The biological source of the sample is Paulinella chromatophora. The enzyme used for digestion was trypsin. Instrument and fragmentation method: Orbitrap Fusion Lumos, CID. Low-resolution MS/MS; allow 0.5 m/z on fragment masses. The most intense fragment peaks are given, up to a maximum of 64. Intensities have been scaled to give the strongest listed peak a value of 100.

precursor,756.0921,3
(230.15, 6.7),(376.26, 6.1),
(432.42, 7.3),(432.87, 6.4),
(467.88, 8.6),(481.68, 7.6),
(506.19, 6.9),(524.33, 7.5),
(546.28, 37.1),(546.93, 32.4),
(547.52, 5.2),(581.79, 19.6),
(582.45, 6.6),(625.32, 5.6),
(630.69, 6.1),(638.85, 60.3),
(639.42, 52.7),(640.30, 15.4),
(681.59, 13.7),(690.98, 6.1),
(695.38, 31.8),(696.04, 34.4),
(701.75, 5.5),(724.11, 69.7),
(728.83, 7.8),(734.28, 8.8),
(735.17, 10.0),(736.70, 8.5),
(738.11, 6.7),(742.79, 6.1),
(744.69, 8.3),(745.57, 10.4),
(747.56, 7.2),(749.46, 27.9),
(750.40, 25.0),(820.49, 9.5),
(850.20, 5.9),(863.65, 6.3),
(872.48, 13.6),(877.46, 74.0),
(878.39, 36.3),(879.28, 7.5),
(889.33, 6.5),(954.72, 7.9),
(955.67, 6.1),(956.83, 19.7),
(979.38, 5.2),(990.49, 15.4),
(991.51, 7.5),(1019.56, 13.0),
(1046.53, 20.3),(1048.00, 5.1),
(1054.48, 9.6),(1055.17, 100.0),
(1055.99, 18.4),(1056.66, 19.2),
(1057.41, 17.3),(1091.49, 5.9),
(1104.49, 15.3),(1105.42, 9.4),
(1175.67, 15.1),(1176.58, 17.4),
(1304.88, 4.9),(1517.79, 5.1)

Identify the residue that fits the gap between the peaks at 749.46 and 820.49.
Between the peaks lies a gap of 71.03, matching alanine (A), for which the residue mass is 71.04.

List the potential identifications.
(+229.16)-EFK(+229.16)VEANIGAPQVSYR
Match probability: 0.99
Runners-up: none in contention

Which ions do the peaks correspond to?
432.42,b3++
524.33,y4
546.28,b5++
581.79,b6++ or y14-H2O+++
638.85,b7++
695.38,b8++
724.11,b9++
749.46,y6
820.49,y7
863.65,b3
877.46,y8
878.39,y8 iso1
954.72,y15++
990.49,y9
991.51,y9 iso1
1046.53,b15++
1091.49,b5
1104.49,y10
1105.42,y10 iso1
1175.67,y11
1304.88,y12
1517.79,b10

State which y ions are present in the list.
y4, y6, y7, y8, y9, y10, y11, y12 and y15.

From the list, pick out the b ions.
b3, b5, b7, b8, b9, b10 and b15.